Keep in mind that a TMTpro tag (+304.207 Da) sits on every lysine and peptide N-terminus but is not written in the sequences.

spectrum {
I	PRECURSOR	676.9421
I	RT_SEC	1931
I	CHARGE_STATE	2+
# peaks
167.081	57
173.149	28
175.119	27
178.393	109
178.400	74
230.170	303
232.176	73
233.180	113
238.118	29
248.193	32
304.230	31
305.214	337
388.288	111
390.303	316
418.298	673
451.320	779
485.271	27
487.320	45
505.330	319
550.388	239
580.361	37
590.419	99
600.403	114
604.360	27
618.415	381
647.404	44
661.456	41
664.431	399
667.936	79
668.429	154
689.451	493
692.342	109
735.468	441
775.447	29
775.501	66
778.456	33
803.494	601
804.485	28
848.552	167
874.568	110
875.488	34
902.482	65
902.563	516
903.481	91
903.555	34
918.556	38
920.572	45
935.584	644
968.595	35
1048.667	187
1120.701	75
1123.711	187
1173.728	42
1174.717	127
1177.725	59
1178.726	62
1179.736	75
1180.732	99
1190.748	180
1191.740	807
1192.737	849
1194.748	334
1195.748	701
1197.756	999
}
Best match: ISLANVK (confidence 0.99)
Calculated monoisotopic mass: 1351.8684 Da; Matched intensity: 53%; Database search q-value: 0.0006; Precursor neutral mass: 1351.870 Da; Stretches of unproven order: none
Assignments:
y1: 451.32
y2: 550.39
y3: 664.43
y4: 735.47
y5: 848.55
y6: 935.58
b1: 418.30
b2: 505.33
b3: 618.42
b4: 689.45
b5: 803.49
b6: 902.56
y3-NH3: 647.40
y6-NH3: 918.56
b2-H2O: 487.32
b3-H2O: 600.40
a1: 390.30
a3: 590.42
a4: 661.46
a5: 775.50
a6: 874.57
prec-H2O^2: 667.94
prec-NH3^2: 668.43
intact tag: 305.21

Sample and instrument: Sample: Saccharomyces cerevisiae. Sample conditions: strain: W303; material: cells; genotype: wild type; medium: YEPD (yeast extract, peptone, glucose); method: TMT isobaric labelling. enzyme=trypsin. Fragment ions were generated by HCD.